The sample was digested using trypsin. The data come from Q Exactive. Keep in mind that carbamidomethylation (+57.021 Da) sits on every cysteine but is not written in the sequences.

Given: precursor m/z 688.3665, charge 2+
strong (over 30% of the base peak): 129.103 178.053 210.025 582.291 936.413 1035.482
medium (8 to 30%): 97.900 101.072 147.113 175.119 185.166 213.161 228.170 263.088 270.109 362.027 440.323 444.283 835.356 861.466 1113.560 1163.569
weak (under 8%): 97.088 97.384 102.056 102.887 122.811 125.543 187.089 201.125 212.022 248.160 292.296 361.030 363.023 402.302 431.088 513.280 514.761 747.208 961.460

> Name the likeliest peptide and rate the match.
LVKVTEECLER, probability 99%

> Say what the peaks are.
102.06: Imm-E, 175.12: y1, 185.17: a2, 213.16: b2, 440.32: b4, 582.29: y9 2+, 835.36: y6, 936.41: y7, 1035.48: y8, 1163.57: y9

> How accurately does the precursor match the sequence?
Taking 688.3661 as the calculated m/z, the error equals +0.5 ppm.

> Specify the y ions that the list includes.
y1, y6, y7, y8 and y9.

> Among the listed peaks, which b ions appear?
b2 and b4.

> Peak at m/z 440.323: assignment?
m/z 440.323 is b4: the first 4 residues (LVKV), charge 1+.